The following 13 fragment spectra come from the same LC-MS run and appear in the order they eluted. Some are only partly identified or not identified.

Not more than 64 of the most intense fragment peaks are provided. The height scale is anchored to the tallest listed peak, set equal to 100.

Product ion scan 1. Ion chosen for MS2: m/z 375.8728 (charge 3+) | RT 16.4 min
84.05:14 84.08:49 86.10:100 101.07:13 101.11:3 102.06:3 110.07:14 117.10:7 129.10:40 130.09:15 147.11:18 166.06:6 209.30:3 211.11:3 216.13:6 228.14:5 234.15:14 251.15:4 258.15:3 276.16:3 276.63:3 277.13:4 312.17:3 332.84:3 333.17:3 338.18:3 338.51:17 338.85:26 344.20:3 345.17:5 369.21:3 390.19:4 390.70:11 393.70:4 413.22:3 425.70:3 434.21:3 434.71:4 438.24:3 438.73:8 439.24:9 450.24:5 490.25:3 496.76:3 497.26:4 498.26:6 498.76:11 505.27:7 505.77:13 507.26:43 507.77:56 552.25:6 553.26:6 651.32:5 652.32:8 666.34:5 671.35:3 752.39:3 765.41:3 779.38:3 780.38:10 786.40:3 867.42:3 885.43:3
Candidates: {"IHREEVQSK": 0.95}
Theoretical neutral mass: 1124.5938 Da
Precursor mass error: +2.4 ppm
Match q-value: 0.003
Observed mass: 1124.597 Da
Explained peaks: 84.05 imm E-H2O | 84.08 imm K-NH3 | 86.10 imm L/I | 101.07 imm Q | 101.11 imm K | 102.06 imm E | 110.07 imm H | 129.10 y1-H2O | 130.09 y1-NH3 | 147.11 y1 | 216.13 y2-H2O | 234.15 y2 | 251.15 b2 | 333.17 b5++ | 338.18 y8+++ | 344.20 y3-H2O | 345.17 y3-NH3 | 438.24 y7++ | 490.25 b8++ | 552.25 int. HREE

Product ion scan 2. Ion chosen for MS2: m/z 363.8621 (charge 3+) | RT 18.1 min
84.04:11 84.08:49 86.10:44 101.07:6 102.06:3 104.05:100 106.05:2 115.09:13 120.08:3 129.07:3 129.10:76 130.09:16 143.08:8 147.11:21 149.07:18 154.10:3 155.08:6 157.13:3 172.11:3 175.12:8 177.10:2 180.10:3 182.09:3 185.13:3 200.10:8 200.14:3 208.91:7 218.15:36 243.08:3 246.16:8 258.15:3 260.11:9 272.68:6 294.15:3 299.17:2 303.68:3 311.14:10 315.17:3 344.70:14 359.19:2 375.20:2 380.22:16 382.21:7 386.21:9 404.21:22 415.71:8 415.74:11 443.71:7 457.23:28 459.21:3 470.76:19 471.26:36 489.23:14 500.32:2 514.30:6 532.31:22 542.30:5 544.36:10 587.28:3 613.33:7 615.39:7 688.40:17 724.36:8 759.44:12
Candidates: {"QMAALEALSR": 0.80}
Observed mass: 1088.564 Da
Explained peaks: 84.04 imm E-H2O | 86.10 imm L/I | 101.07 a1 | 102.06 imm E | 104.05 imm M | 175.12 y1 | 243.08 b2-NH3 | 260.11 b2 | 344.70 y6++ | 380.22 y7++ | 415.74 y8++ | 688.40 y6 | 759.44 y7

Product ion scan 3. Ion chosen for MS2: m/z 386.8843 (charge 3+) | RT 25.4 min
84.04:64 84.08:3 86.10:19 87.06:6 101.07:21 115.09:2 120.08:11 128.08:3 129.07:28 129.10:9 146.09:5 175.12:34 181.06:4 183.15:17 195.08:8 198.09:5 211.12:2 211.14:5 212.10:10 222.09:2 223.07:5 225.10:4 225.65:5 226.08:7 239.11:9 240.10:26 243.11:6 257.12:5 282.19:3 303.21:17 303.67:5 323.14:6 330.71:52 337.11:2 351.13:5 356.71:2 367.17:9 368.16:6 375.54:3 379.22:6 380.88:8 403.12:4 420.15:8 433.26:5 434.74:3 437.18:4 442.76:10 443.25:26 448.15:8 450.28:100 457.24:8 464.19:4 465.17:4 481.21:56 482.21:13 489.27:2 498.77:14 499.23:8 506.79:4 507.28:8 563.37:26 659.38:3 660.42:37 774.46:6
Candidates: {"QQQNPLFKR": 0.99}
Theoretical neutral mass: 1157.6305 Da
Precursor mass error: +0.5 ppm
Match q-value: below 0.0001
Observed mass: 1157.631 Da
Explained peaks: 84.04 imm Q-NH3 | 84.08 imm K-NH3 | 86.10 imm L/I | 87.06 imm N | 101.07 a1 | 120.08 imm F | 175.12 y1 | 183.15 int. PL-CO | 211.14 int. PL | 212.10 int. NP | 225.65 y3++ | 239.11 b2-H2O | 240.10 b2-NH3 | 243.11 int. QN | 257.12 b2 | 282.19 y4++ | 303.21 y2 | 330.71 y5++ | 367.17 b3-H2O | 368.16 b3-NH3 | 379.22 y6-NH3++ | 380.88 precursor-H2O+++ | 433.26 y3-NH3 | 443.25 y7-NH3++ | 450.28 y3 | 481.21 b4-H2O | 499.23 b4 | 507.28 y8-NH3++ | 563.37 y4 | 660.42 y5 | 774.46 y6

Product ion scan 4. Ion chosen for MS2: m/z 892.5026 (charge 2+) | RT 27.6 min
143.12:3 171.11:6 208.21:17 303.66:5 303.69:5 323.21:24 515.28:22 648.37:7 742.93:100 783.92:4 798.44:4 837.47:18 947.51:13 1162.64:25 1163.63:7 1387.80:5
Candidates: {"AVEPPKPVEPPKPAEAK": 0.90}
Theoretical neutral mass: 1782.9880 Da
Precursor mass error: +1.5 ppm
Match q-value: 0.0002
From protein: Translation initiation factor IF-2 (infB, A0A0J5XBC1)
Location: 282-298
Observed mass: 1782.991 Da
Explained peaks: 143.12 a2 | 171.11 b2 | 323.21 int. PPK | 515.28 y5 | 648.37 int. PPKPVE | 742.93 y14++ | 783.92 b15++ | 798.44 y15-H2O++ | 837.47 y8 | 947.51 b9 | 1162.64 y11 | 1387.80 y13

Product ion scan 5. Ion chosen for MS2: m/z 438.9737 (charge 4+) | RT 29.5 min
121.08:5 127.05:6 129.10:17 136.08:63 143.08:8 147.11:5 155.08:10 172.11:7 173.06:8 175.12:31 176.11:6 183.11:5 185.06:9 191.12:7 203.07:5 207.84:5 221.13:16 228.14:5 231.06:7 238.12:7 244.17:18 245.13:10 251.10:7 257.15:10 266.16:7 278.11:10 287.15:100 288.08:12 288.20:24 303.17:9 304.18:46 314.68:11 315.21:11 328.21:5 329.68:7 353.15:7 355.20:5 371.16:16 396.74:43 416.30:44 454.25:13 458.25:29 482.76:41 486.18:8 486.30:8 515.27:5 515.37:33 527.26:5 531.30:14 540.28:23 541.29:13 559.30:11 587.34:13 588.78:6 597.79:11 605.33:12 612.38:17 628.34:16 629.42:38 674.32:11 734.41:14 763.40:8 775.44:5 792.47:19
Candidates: {"FRPGTDDGDYNVKLR": 0.99}
Theoretical neutral mass: 1751.8591 Da
Precursor mass error: +3.8 ppm
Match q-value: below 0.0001
Observed mass: 1751.866 Da
Explained peaks: 136.08 imm Y | 155.08 int. PG | 173.06 int. DG | 175.12 y1 | 203.07 int. DD-CO | 231.06 int. DD | 278.11 int. YN | 287.15 b2-NH3 | 288.08 int. DDG | 288.20 y2 | 304.18 b2 | 315.21 y5++ | 371.16 int. PGTD | 396.74 y6++ | 416.30 y3 | 454.25 y7++ | 458.25 b4 | 482.76 y8++ | 486.18 int. PGTDD | 515.37 y4 | 540.28 y9++ | 541.29 b5-H2O | 559.30 b5 | 588.78 y10-H2O++ | 597.79 y10++ | 612.38 y5-NH3 | 629.42 y5 | 674.32 b6 | 775.44 y6-NH3 | 792.47 y6

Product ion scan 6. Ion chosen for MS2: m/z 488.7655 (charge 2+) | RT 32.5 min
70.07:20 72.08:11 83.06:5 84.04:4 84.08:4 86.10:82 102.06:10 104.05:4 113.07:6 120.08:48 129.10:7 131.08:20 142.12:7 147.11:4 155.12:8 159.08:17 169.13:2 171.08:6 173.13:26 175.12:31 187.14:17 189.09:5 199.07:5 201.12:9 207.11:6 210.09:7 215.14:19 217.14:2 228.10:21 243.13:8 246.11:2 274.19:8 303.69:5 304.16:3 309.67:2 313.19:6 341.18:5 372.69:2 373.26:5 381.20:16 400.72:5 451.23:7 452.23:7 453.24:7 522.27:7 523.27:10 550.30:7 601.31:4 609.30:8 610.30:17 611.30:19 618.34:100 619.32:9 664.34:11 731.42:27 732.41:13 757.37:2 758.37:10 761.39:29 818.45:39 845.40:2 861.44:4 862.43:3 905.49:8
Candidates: {"ASSIMNVVR": 0.99}
Theoretical neutral mass: 975.5172 Da
Precursor mass error: -0.7 ppm
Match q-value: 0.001
Observed mass: 975.516 Da
Explained peaks: 72.08 imm V | 86.10 imm L/I | 104.05 imm M | 131.08 a2 | 159.08 b2 | 173.13 int. SI-CO | 175.12 y1 | 201.12 int. SI | 228.10 b3-H2O | 246.11 b3 | 274.19 y2 | 309.67 y5++ | 313.19 int. NVV | 341.18 b4-H2O | 373.26 y3 | 400.72 y7-H2O++ | 601.31 y5-NH3 | 618.34 y5 | 731.42 y6 | 818.45 y7 | 905.49 y8

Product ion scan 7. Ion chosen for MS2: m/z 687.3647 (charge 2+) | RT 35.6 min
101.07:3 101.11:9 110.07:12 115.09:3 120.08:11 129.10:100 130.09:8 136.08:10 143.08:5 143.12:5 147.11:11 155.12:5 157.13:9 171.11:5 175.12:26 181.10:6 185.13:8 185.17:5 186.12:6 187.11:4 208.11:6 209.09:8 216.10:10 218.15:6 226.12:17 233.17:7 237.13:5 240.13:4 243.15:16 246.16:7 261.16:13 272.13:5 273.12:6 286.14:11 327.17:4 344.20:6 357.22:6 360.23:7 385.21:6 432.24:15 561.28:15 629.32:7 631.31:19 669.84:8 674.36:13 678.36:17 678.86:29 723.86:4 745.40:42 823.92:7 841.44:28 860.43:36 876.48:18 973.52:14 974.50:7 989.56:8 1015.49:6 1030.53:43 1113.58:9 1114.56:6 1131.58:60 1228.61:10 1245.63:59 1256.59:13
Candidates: {"KNTGLDAIEWAR": 0.99}
Theoretical neutral mass: 1372.7099 Da
Precursor mass error: +3.6 ppm
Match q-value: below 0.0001
From protein: Imidazole glycerol phosphate synthase subunit HisF (hisF, A0AA88Z721)
Location: 153-164
Observed mass: 1372.715 Da
Explained peaks: 101.11 a1 | 143.12 int. GL-CO | 157.13 int. AI-CO | 171.11 int. GL | 175.12 y1 | 185.13 int. AI | 216.10 int. NT | 226.12 b2-NH3 | 243.15 b2 | 246.16 y2 | 273.12 int. NTG | 286.14 int. GLD | 327.17 b3-NH3 | 344.20 b3 | 432.24 y3 | 561.28 y4 | 629.32 b6 | 674.36 y5 | 678.36 precursor-H2O++ | 678.86 precursor-NH3++ | 745.40 y6 | 860.43 y7 | 973.52 y8 | 1030.53 y9 | 1113.58 y10-H2O | 1114.56 y10-NH3 | 1131.58 y10 | 1228.61 y11-NH3 | 1245.63 y11

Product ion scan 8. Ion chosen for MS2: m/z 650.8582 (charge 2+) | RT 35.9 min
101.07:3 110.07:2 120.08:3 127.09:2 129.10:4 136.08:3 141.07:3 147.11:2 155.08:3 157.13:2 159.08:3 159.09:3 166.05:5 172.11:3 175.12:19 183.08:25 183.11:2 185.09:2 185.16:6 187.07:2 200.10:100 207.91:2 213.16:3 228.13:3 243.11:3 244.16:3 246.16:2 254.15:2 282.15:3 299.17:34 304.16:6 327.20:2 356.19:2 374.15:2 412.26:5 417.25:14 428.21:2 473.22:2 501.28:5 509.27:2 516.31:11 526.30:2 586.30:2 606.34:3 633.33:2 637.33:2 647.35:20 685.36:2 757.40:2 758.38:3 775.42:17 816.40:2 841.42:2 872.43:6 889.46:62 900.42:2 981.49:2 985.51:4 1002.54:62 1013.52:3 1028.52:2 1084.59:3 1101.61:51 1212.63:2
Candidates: {"AQVLNQMVLER": 0.99}
Theoretical neutral mass: 1299.6969 Da
Precursor mass error: +3.8 ppm
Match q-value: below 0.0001
Observed mass: 1299.702 Da
Explained peaks: 101.07 imm Q | 172.11 a2 | 175.12 y1 | 183.08 b2-NH3 | 185.16 int. VL-CO | 200.10 b2 | 213.16 int. VL | 228.13 int. QV | 243.11 int. NQ | 282.15 b3-NH3 | 299.17 b3 | 304.16 y2 | 327.20 int. VLN | 356.19 int. LNQ | 374.15 int. NQM | 412.26 b4 | 417.25 y3 | 473.22 int. NQMV | 509.27 b5-NH3 | 516.31 y4 | 526.30 b5 | 606.34 y10-H2O++ | 637.33 b6-NH3 | 647.35 y5 | 757.40 y6-H2O | 758.38 y6-NH3 | 775.42 y6 | 872.43 y7-NH3 | 889.46 y7 | 985.51 y8-NH3 | 1002.54 y8 | 1084.59 y9-NH3 | 1101.61 y9

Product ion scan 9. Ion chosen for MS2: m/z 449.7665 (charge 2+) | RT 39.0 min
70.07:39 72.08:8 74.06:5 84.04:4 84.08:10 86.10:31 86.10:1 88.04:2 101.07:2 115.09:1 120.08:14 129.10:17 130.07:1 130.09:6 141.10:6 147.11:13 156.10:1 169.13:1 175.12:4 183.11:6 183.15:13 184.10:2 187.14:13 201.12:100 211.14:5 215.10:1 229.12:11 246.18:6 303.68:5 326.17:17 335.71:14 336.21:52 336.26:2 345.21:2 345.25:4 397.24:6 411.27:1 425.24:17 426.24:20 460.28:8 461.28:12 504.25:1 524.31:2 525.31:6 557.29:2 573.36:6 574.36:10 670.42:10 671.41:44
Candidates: {"DLPIDVVK": 0.99}
Theoretical neutral mass: 897.5171 Da
Precursor mass error: +1.5 ppm
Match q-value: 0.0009
Observed mass: 897.518 Da
Explained peaks: 70.07 imm P | 72.08 imm V | 84.08 imm K-NH3 | 86.10 imm L/I | 88.04 a1 | 129.10 y1-H2O | 130.09 y1-NH3 | 147.11 y1 | 183.15 int. LP-CO | 201.12 a2 | 211.14 int. LP | 215.10 int. DV | 229.12 b2 | 246.18 y2 | 326.17 b3 | 335.71 y6++ | 345.25 y3 | 425.24 int. PIDV | 460.28 y4 | 524.31 int. PIDVV | 573.36 y5 | 670.42 y6

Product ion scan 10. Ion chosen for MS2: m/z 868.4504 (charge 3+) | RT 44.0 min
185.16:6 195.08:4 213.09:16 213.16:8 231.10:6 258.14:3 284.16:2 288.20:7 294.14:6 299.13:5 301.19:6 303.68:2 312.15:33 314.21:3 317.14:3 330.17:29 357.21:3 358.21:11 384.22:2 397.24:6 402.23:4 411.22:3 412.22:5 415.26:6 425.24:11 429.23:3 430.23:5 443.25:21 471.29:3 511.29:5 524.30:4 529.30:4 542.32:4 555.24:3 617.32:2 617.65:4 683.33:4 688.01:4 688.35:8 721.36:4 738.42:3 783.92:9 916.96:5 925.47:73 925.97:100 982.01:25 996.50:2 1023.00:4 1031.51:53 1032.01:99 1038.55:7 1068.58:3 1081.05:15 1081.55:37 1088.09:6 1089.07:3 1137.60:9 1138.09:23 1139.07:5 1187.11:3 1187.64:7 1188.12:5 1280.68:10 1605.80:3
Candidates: {"ETVIVPDPADRATIEEEHALELR": 0.90}
Theoretical neutral mass: 2602.3239 Da
Precursor mass error: +2.1 ppm
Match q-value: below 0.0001
Observed mass: 2602.329 Da
Explained peaks: 185.16 int. VI-CO | 213.09 b2-H2O | 213.16 int. VI | 231.10 b2 | 288.20 y2 | 301.19 y5++ | 312.15 b3-H2O | 314.21 int. TVI | 330.17 b3 | 415.26 a4 | 425.24 b4-H2O | 443.25 b4 | 524.30 b5-H2O | 542.32 b5 | 738.42 y6 | 783.92 y13++ | 916.96 y16-NH3++ | 925.47 y16++ | 925.97 y16++ isotope | 996.50 y8 | 1023.00 y18-NH3++ | 1031.51 y18++ | 1032.01 y18++ isotope | 1081.05 y19++ | 1081.55 y19++ isotope | 1137.60 y20++ | 1138.09 y20++ isotope | 1187.11 y21++
Apparently also in the isolation window: TASGIVIPDAAAEKPDQGEVLAIGPGK, charge 3, m/z 868.80; its peaks: 317.14 b4 | 358.21 y4 | 430.23 b5 | 471.29 y5 | 529.30 b6 | 1280.68 y13

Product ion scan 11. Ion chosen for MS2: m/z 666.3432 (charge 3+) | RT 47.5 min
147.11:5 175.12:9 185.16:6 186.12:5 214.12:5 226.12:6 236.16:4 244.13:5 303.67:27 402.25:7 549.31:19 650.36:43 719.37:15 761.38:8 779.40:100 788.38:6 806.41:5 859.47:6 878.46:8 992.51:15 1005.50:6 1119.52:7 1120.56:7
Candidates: {"DKIGSFASAQNVETFLNR": 0.99}
Theoretical neutral mass: 1996.0014 Da
Precursor mass error: +3.2 ppm
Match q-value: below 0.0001
Observed mass: 1996.008 Da
Explained peaks: 175.12 y1 | 186.12 int. NV-CO | 214.12 int. NV | 226.12 b2-H2O | 244.13 b2 | 402.25 y3 | 549.31 y4 | 650.36 y5 | 719.37 b7 | 761.38 y6-H2O | 779.40 y6 | 788.38 b8-H2O | 806.41 b8 | 878.46 y7 | 992.51 y8 | 1005.50 b10 | 1119.52 b11 | 1120.56 y9

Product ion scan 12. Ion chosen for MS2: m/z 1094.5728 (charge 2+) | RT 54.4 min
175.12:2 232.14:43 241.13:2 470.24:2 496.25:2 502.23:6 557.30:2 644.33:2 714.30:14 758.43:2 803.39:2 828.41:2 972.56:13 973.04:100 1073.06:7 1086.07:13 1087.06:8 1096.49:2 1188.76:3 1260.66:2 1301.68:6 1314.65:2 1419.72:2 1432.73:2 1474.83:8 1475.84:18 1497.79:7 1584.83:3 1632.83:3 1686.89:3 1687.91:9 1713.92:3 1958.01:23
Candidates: {"[Acetyl]-SDTRPDTLFALTALSPIDGR": 0.90}
Theoretical neutral mass: 2187.1172 Da
Precursor mass error: +6.3 ppm
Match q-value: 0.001
Observed mass: 2187.131 Da
Explained peaks: 175.12 y1 | 232.14 y2 | 470.24 int. DTRP | 502.23 b4 | 557.30 y5 | 644.33 y6 | 714.30 b6 | 1086.07 precursor-NH3++ | 1474.83 y14 | 1686.89 y16

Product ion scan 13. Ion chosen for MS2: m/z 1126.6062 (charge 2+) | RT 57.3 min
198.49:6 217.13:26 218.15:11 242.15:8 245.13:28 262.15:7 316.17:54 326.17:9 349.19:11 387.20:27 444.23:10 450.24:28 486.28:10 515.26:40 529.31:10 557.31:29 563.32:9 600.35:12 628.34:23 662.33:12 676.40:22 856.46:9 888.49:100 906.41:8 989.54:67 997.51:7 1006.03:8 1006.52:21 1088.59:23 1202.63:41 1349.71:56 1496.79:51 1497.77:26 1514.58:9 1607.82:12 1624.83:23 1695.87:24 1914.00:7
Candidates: {"LGAPFAAQFFNVTPDLLTMAK": 0.90}
Theoretical neutral mass: 2251.1711 Da
Precursor mass error: +11.9 ppm
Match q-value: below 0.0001
Observed mass: 2251.198 Da
Explained peaks: 217.13 int. PF-CO | 218.15 y2 | 242.15 b3 | 245.13 int. PF | 316.17 int. APF | 326.17 int. PDL | 349.19 y3 | 387.20 int. APFA | 450.24 y4 | 486.28 b5 | 515.26 int. PFAAQ | 529.31 a6 | 557.31 b6 | 563.32 y5 | 628.34 b7 | 662.33 int. PFAAQF | 676.40 y6 | 888.49 y8 | 989.54 y9 | 997.51 y18-NH3++ | 1006.03 y18++ | 1088.59 y10 | 1202.63 y11 | 1349.71 y12 | 1496.79 y13 | 1607.82 y14-NH3 | 1624.83 y14 | 1695.87 y15 | 1914.00 y17

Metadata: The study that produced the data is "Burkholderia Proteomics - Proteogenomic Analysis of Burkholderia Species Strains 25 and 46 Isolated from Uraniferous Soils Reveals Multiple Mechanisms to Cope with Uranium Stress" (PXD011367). The sample was prepared from Burkholderia sp. H5.7(2011). Sample details: strain: SRS-46; genome: SAMN08567954; material: cells; treatment: untreated (no uranium); dose: 0 µM uranium; time: 1 day; medium: 4 M medium with 0.04% yeast extract. Protease: trypsin. MS instrument: Q Exactive.